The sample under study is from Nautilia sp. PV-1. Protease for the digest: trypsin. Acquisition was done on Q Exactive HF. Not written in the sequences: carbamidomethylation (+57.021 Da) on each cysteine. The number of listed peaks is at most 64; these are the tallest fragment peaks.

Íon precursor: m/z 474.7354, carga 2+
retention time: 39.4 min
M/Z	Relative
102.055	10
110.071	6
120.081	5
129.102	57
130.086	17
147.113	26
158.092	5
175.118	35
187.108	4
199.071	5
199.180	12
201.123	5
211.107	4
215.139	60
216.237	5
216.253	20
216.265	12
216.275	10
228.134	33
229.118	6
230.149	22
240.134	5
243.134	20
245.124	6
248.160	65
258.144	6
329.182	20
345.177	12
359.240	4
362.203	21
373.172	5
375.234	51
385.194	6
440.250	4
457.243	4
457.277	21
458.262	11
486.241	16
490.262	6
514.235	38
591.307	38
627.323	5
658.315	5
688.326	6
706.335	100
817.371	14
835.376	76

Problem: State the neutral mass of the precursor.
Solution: By the relation M = (m/z − 1.00728) × 2, M is 947.456 Da.

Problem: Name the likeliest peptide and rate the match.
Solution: IEDTDLSR [99%]

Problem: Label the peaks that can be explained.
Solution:
imm E	102.06
y1-NH3	158.09
y1	175.12
int(LS)	201.12
a2	215.14
int(DL)	229.12
b2	243.13
y2-NH3	245.12
y3	375.23
y4	490.26
y5	591.31
y6-H2O	688.33
y6	706.34
y7-H2O	817.37
y7	835.38

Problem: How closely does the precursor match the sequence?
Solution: The error is +0.3 ppm, given a calculated m/z of 474.7353.

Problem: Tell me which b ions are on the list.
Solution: b2.

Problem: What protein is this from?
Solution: Glutamate--tRNA ligase (gltX, B9L7E4, Nautilia profundicola), residues 40 to 47.